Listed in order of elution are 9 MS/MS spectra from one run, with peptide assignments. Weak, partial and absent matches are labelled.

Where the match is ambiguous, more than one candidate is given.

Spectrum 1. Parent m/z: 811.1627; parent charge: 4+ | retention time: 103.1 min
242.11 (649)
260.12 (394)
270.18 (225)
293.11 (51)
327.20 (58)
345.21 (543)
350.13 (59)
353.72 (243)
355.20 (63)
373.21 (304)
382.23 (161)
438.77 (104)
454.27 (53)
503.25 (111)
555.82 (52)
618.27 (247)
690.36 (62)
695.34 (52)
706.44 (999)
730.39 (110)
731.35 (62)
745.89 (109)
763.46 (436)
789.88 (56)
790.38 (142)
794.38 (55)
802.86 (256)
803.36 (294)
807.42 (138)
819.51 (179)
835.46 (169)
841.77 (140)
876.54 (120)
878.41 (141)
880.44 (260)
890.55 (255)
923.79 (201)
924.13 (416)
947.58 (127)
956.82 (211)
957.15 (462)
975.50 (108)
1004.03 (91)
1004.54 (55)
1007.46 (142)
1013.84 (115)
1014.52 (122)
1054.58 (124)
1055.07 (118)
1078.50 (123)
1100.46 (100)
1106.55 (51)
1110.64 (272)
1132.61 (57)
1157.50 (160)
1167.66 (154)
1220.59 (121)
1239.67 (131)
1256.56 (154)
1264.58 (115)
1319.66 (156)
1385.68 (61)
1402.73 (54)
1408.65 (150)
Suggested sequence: TTGVVFDSGDGVSHNVPIYEGYALPH[Carbamidomethyl]AILR
Estimated probability: 35%
Close rivals: none close
Ion assignments: b3-H2O = 242.11, b3 = 260.12, internal FDS = 350.13, y6^2 = 382.23, y7^2 = 438.77, internal PIYE = 503.25, y9^2 = 555.82, y12^2 = 730.39, y6 = 763.46, y14^2 = 835.46, y7 = 876.54, y8 = 947.58, y28^3 = 1013.84, y9 = 1110.64, y10 = 1167.66

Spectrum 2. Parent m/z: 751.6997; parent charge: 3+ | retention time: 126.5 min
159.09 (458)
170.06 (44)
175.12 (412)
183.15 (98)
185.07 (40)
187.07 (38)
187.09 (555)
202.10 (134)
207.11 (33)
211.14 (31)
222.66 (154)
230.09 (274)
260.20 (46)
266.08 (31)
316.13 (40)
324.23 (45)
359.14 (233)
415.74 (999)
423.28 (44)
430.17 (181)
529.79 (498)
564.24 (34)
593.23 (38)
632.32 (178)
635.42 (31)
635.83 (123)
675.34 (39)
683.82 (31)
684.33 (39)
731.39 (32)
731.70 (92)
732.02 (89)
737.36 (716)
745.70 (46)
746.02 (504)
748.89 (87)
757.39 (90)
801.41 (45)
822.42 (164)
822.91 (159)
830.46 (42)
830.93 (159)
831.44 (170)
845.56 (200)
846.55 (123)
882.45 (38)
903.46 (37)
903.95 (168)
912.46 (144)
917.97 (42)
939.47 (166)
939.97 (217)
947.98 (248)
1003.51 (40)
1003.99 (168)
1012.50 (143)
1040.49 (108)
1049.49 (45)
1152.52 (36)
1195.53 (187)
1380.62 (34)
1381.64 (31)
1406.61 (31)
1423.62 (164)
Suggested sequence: [Carbamyl]-WEAYFSRPDIDAWELRR
Estimated probability: 90%
Close rivals: none close
Ion assignments: Imm-W = 159.09, y1 = 175.12, internal DA = 187.07, a1 = 202.10, y3^2 = 222.66, b1 = 230.09, internal WE = 316.13, b2 = 359.14, y6^2 = 415.74, b3 = 430.17, y8^2 = 529.79, b4 = 593.23, y15^3 = 632.32, y10^2 = 635.83, y16^3 = 675.34, precursor-H2O^3 = 745.70, precursor-NH3^3 = 746.02, y12-NH3^2 = 748.89, y12^2 = 757.39, y13-NH3^2 = 822.42, y6 = 830.46, y13^2 = 830.93, y14-H2O^2 = 903.46, y14-NH3^2 = 903.95, y14^2 = 912.46, y15-NH3^2 = 939.47, y15-NH3^2 isotope = 939.97, y15^2 = 947.98, y16-H2O^2 = 1003.51, y16-NH3^2 = 1003.99, y16^2 = 1012.50, b9 = 1195.53, b11-NH3 = 1406.61, b11 = 1423.62

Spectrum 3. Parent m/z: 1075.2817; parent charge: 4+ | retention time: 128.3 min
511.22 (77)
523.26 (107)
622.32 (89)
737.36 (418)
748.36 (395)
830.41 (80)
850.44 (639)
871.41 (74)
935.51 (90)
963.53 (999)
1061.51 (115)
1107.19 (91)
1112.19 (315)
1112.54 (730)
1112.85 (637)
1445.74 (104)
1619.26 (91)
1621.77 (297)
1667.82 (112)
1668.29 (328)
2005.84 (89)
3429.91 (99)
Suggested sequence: HSNALVDILPPEADSSIAMLTNEEKPNVSYAEIGGMDIQK as its M+1 isotope
Estimated probability: 45%
Close rivals: HSNALVDILPPEADSSIAMLTN[Deamidated]EEKPNVSYAEIGGMDIQK [10%]
Ion assignments (first sequence): b5 = 523.26, b6 = 622.32, b7 = 737.36, y7 = 748.36, b8 = 850.44, b9 = 963.53, y19^2 = 1061.51, y31^3 = 1112.19, y30^2 = 1619.26, y15 = 1621.77, y31^2 = 1667.82

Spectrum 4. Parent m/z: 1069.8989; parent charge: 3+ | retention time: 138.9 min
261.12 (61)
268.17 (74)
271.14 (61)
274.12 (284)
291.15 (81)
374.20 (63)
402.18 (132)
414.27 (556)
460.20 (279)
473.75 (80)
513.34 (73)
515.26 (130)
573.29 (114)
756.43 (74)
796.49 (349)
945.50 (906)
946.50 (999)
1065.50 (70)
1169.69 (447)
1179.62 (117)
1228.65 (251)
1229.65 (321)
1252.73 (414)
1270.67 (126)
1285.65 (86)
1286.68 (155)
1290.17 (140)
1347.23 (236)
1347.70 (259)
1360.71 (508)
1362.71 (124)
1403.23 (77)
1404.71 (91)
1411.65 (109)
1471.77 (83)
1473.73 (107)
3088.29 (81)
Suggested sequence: MAAQIIGNMYSLTDTKDLAPYLPSVVPGLK as its M+1 isotope
Estimated probability: 90%
Close rivals: none close
Ion assignments: internal PGL = 268.17, internal AAQ = 271.14, b3 = 274.12, b4 = 402.18, y4 = 414.27, internal DTKD = 460.20, y5 = 513.34, b5 = 515.26, y8 = 796.49, y11 = 1169.69, y24^2 = 1290.17, b25^2 = 1347.70, y26^2 = 1403.23

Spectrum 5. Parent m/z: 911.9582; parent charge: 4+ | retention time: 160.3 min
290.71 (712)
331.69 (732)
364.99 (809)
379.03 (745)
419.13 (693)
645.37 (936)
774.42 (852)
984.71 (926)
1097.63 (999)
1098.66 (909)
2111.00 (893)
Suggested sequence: GNQGTVSTEDC[Carbamidomethyl]TPPLQVFGSDELLPLLEPLYPR as its M+2 isotope
Estimated probability: 55%
Close rivals: none close
Ion assignments: y5 = 645.37, y6 = 774.42, y9 = 1097.63

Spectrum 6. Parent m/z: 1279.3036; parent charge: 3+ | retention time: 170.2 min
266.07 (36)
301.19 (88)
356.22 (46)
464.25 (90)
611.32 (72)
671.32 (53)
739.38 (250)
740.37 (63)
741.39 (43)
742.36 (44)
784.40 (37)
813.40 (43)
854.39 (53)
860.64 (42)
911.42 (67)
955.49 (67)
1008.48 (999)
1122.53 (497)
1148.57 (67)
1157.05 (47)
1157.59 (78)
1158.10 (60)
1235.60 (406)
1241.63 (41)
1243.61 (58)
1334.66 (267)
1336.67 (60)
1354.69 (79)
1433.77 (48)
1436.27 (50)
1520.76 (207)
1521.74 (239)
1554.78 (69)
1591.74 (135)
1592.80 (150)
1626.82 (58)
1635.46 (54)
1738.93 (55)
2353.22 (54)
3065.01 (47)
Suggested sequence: IELWNQAEKELEAALNGFGQAWVLNPGDGAFYGPK as its M+3 isotope
Estimated probability: 55%
Close rivals: IELWNQAEKELEAALN[Deamidated]GFGQAWVLNPGDGAFYGPK as its M+2 isotope [35%]; IELWNQAEKELEAALNGFGQ[Deamidated]AWVLNPGDGAFYGPK as its M+2 isotope [5%]
Ion assignments (first sequence): y3 = 301.19, b3 = 356.22, y4 = 464.25, y5 = 611.32, y7 = 739.38, b6 = 784.40, b14^2 = 813.40, y8 = 854.39, y9 = 911.42, b17^2 = 955.49, y10 = 1008.48, y11 = 1122.53, b21-NH3^2 = 1148.57, y12 = 1235.60, y13 = 1334.66, b11 = 1354.69, y14 = 1520.76, b13 = 1554.78

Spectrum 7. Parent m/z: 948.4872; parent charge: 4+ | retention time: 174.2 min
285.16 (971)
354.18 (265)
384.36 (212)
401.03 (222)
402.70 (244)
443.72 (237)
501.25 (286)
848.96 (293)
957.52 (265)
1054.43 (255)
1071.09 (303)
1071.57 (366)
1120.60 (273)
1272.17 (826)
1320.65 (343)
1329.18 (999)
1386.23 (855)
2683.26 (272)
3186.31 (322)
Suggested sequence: NGLSFIETSALDSTNVEVAFHN[Deamidated]ILTEIYHIVSQK
Estimated probability: 30%
Close rivals: NGLSFIETSALDSTNVEVAFHNILTEIYHIVSQ[Deamidated]K [15%]
Ion assignments (first sequence): b3 = 285.16, b4-H2O = 354.18, b5-H2O = 501.25, y16^2 = 957.52, y18^2 = 1071.57, y22^2 = 1272.17, b25-H2O^2 = 1329.18, y24^2 = 1386.23

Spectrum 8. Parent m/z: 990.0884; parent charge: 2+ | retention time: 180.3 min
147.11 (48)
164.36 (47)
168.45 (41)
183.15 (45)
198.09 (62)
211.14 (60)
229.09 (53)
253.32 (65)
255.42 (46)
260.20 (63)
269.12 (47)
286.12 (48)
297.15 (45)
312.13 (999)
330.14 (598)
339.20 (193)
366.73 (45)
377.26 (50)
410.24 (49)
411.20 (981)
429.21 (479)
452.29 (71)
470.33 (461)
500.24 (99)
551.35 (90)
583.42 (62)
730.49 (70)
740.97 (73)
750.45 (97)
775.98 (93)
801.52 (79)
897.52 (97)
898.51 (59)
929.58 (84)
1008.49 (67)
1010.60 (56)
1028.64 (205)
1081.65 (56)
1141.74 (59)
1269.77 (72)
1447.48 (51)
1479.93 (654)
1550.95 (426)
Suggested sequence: [Carbamyl]-ANTVAPLQIVQAFLPLLK
Estimated probability: 90%
Close rivals: none close
Ion assignments: y1 = 147.11, internal PL-CO = 183.15, internal PL = 211.14, b2 = 229.09, y2 = 260.20, b3-H2O = 312.13, b3 = 330.14, internal PLQ = 339.20, internal APLQ = 410.24, b4-H2O = 411.20, b4 = 429.21, internal PLQI = 452.29, y4 = 470.33, b5 = 500.24, internal PLQIV = 551.35, y5 = 583.42, y6 = 730.49, y14^2 = 775.98, y7 = 801.52, y8 = 929.58, y9 = 1028.64, y10 = 1141.74, y13 = 1479.93, y14 = 1550.95

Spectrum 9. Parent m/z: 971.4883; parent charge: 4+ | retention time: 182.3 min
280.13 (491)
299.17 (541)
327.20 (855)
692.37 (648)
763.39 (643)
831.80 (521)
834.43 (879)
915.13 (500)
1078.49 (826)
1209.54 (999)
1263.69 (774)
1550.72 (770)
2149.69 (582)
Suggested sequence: VNISVALQYLNSWMMGIGAVAINNLMEDAATSEISR as its M+1 isotope
Estimated probability: 55%
Close rivals: none close
Ion assignments: internal AIN = 299.17, b3 = 327.20, y7 = 763.39, y8 = 834.43, y10 = 1078.49, y11 = 1209.54, y14 = 1550.72

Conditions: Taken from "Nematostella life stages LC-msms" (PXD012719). The biological material was derived from Nematostella vectensis. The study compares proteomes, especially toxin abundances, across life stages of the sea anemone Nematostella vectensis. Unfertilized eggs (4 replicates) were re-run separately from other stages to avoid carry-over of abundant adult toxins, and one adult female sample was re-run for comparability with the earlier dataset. Digestion enzyme: trypsin. Instrument: Q Exactive, HCD.